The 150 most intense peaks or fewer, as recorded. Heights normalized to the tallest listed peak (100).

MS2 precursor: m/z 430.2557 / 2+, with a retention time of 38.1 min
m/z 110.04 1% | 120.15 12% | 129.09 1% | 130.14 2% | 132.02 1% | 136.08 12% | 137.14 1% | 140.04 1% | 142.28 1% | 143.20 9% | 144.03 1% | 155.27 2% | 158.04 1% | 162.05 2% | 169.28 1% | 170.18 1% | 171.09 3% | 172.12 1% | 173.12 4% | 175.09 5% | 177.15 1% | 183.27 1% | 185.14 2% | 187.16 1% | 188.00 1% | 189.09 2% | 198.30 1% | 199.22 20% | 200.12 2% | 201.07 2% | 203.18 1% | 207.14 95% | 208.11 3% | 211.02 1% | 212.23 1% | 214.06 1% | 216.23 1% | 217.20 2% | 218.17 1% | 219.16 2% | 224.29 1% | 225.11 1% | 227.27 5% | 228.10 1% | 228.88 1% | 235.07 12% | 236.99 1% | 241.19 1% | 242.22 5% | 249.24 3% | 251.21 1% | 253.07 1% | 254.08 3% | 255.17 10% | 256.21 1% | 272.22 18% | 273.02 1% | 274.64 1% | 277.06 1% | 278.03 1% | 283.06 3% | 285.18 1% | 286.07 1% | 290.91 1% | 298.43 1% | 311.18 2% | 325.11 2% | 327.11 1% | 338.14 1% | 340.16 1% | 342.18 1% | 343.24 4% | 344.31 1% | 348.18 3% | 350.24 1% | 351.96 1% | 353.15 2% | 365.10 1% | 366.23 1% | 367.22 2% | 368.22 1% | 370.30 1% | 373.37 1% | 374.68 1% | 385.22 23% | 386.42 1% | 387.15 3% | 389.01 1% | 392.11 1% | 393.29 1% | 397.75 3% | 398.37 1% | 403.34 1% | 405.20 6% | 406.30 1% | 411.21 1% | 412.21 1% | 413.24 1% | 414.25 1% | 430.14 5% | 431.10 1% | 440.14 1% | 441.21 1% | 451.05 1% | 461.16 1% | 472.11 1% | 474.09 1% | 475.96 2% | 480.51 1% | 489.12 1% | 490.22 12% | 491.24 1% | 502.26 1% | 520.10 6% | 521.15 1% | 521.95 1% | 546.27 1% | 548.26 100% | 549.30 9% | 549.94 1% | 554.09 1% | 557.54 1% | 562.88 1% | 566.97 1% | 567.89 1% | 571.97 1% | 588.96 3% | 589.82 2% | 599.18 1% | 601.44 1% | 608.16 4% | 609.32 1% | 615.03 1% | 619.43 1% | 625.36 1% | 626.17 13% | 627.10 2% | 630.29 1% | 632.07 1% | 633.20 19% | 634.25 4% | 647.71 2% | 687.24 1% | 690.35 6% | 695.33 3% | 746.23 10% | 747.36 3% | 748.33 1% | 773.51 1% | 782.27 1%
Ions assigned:
| m/z | ion |
|---|---|
| 136.08 | immonium Y |
| 199.22 | a2 |
| 227.27 | b2 |
| 242.22 | y2 |
| 387.15 | y3-H2O |
| 405.20 | y3 |
| 406.30 | y3 13C |
| 520.10 | y4 |
| 521.15 | y4 13C |
| 633.20 | y5 |
| 634.25 | y5 13C |
| 746.23 | y6 |
| 747.36 | y6 13C |
Best hit: ILLDYSK[Label:13C(6)15N(2)], probable
Modifications: a heavy SILAC label on K7
Molecular formula: C34[13C]6H66N6[15N]2O12
Calculated mass: 858.4942 Da
Error: +3.1 ppm
Intensity explained: 17%
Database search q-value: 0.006
Measured neutral mass: 858.497 Da

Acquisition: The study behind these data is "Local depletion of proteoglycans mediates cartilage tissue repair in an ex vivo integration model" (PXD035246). Sample species: Sus scrofa domesticus. Sample details: material: articular cartilage explant; medium: SILAC DMEM with 10% dialyzed FBS, heavy arginine and lysine. Peptides were produced with trypsin as the protease. Recorded with HCD fragmentation (instrument: Orbitrap Fusion Lumos). Expect fragment mass errors of up to 0.5 m/z.